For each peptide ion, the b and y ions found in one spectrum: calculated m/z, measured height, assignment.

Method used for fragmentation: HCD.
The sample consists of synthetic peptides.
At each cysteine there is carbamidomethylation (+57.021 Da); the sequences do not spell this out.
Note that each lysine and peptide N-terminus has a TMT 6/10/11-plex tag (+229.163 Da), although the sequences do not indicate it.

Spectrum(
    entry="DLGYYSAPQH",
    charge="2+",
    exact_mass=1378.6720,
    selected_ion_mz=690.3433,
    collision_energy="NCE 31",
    mzs=np.array([156.077, 284.135, 345.197, 381.188, 452.225, 458.281, 515.303, 539.257, 678.366, 702.321, 841.429, 928.461, 999.498, 1096.551, 1224.610]),
    intensities=np.array([100, 5, 9, 64, 7, 7, 8, 3, 27, 2, 20, 36, 55, 2, 17]),
    assignment=["y_1", "y_2", "b_1", "y_3", "y_4", "b_2", "b_3", "y_5", "b_4", "y_6", "b_5", "b_6", "b_7", "b_8", "b_9"]
)

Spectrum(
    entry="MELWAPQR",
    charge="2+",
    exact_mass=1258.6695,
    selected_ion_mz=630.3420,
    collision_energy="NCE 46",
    mzs=np.array([175.119, 303.178, 361.211, 400.230, 471.267, 490.253, 603.337, 657.347, 770.431, 789.417, 860.454, 899.473]),
    intensities=np.array([68, 2, 26, 24, 14, 100, 66, 8, 8, 17, 4, 4]),
    assignment=["y_1", "y_2", "b_1", "y_3", "y_4", "b_2", "b_3", "y_5", "y_6", "b_4", "b_5", "y_7"]
)

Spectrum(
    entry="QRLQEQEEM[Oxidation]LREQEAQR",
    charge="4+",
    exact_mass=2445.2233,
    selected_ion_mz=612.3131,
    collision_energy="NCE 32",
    mzs=np.array([175.119, 374.215, 442.761, 571.312, 588.793, 631.316, 635.833, 653.314, 691.679, 709.351, 715.358, 717.836, 758.044, 760.358, 781.865]),
    intensities=np.array([75, 50, 25, 75, 25, 25, 100, 25, 50, 50, 50, 25, 50, 25, 25]),
    assignment=["y_1", "y_3", "b_5 2+", "b_7 2+", "y_9 2+", "y_5", "b_8 2+", "y_10 2+", "b_14 3+", "b_9 2+", "b_15 3+", "y_11 2+", "b_16 3+", "y_6", "y_12 2+"]
)

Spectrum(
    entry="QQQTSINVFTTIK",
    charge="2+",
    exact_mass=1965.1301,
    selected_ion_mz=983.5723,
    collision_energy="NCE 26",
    mzs=np.array([358.229, 376.276, 486.287, 489.360, 590.407, 614.346, 691.455, 715.394, 802.426, 838.524, 915.510, 937.592, 1029.553, 1051.635, 1128.621, 1164.719, 1251.751, 1275.689, 1352.799, 1376.737, 1477.785, 1480.857, 1590.869, 1608.916]),
    intensities=np.array([44, 100, 31, 32, 34, 32, 34, 26, 18, 38, 34, 12, 17, 36, 33, 10, 15, 17, 16, 9, 6, 8, 11, 10]),
    assignment=["b_1", "y_1", "b_2", "y_2", "y_3", "b_3", "y_4", "b_4", "b_5", "y_5", "b_6", "y_6", "b_7", "y_7", "b_8", "y_8", "y_9", "b_9", "y_10", "b_10", "b_11", "y_11", "b_12", "y_12"]
)

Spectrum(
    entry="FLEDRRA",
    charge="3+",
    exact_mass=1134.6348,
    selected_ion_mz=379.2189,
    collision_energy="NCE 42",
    mzs=np.array([201.632, 246.156, 259.146, 377.239, 380.209, 402.257, 490.323, 619.365, 734.392]),
    intensities=np.array([39, 28, 23, 100, 7, 5, 19, 6, 5]),
    assignment=["y_3 2+", "y_2", "y_4 2+", "b_1", "y_6 2+", "y_3", "b_2", "b_3", "b_4"]
)

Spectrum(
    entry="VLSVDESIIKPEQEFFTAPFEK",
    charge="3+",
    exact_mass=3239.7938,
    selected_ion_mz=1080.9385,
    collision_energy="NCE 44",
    mzs=np.array([329.239, 376.276, 442.323, 505.318, 529.355, 628.423, 652.387, 743.450, 749.440, 771.979, 820.477, 872.493, 921.524, 959.525, 1068.593, 1072.609, 1185.693, 1215.661]),
    intensities=np.array([100, 47, 61, 28, 50, 17, 12, 68, 88, 14, 24, 37, 10, 64, 6, 21, 17, 4]),
    assignment=["b_1", "y_1", "b_2", "y_2", "b_3", "b_4", "y_3", "b_5", "y_4", "b_10 2+", "y_5", "b_6", "y_6", "b_7", "y_7", "b_8", "b_9", "y_8"]
)